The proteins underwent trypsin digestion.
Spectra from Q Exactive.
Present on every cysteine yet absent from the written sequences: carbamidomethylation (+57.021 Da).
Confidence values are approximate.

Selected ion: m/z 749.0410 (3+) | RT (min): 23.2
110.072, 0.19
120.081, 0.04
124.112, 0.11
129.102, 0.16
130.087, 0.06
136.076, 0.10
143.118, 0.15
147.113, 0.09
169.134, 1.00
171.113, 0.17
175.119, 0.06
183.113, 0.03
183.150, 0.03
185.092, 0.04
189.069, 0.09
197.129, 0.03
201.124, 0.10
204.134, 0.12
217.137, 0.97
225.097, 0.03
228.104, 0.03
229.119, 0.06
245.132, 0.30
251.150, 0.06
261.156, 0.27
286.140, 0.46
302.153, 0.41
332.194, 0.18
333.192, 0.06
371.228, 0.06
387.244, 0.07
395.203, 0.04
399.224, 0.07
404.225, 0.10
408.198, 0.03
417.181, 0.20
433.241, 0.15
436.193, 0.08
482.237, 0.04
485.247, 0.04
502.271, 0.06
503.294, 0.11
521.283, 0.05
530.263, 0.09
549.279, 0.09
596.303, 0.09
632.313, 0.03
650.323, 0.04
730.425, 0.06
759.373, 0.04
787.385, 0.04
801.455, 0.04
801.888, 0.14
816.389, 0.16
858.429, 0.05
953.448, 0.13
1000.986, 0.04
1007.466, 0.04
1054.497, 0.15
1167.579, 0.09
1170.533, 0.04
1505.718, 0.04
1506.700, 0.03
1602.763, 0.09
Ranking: {"IMGLDLPSGGHLTHGYYTAGGK": "very strong"}
Chemical formula: C100H153N27O30S
Theoretical neutral mass: 2244.0997 Da
Share of listed intensity explained: 71%
Backbone bonds with an ion: 16 of 21
Peak identities:
110.072, 0.19 (immonium H)
120.081, 0.04 (unknown)
124.112, 0.11 (unknown)
129.102, 0.16 (y1-H2O+)
130.087, 0.06 (y1-NH3+)
136.076, 0.10 (immonium Y)
143.118, 0.15 (int GL-CO)
147.113, 0.09 (y1+)
169.134, 1.00 (unknown)
171.113, 0.17 (int GL)
175.119, 0.06 (unknown)
183.113, 0.03 (unknown)
183.150, 0.03 (unknown)
185.092, 0.04 (int PS)
189.069, 0.09 (int MG)
197.129, 0.03 (unknown)
201.124, 0.10 (int LD-CO)
204.134, 0.12 (y2+)
217.137, 0.97 (a2+)
225.097, 0.03 (unknown)
228.104, 0.03 (unknown)
229.119, 0.06 (int LD)
245.132, 0.30 (b2+)
251.150, 0.06 (int HL)
261.156, 0.27 (y3+)
286.140, 0.46 (int GLD)
302.153, 0.41 (b3+)
332.194, 0.18 (y4+)
333.192, 0.06 (unknown)
371.228, 0.06 (unknown)
387.244, 0.07 (unknown)
395.203, 0.04 (unknown)
399.224, 0.07 (int GLDL)
404.225, 0.10 (unknown)
408.198, 0.03 (unknown)
417.181, 0.20 (int MGLD)
433.241, 0.15 (y5+)
436.193, 0.08 (int PSGGH)
482.237, 0.04 (unknown)
485.247, 0.04 (unknown)
502.271, 0.06 (a5+)
503.294, 0.11 (unknown)
521.283, 0.05 (unknown)
530.263, 0.09 (b5+)
549.279, 0.09 (int PSGGHL)
596.303, 0.09 (y6+)
632.313, 0.03 (unknown)
650.323, 0.04 (unknown)
730.425, 0.06 (unknown)
759.373, 0.04 (y7+)
787.385, 0.04 (unknown)
801.455, 0.04 (unknown)
801.888, 0.14 (y16++)
816.389, 0.16 (y8+)
858.429, 0.05 (y17++)
953.448, 0.13 (y9+)
1000.986, 0.04 (y20++)
1007.466, 0.04 (unknown)
1054.497, 0.15 (y10+)
1167.579, 0.09 (y11+)
1170.533, 0.04 (unknown)
1505.718, 0.04 (y15+)
1506.700, 0.03 (unknown)
1602.763, 0.09 (y16+)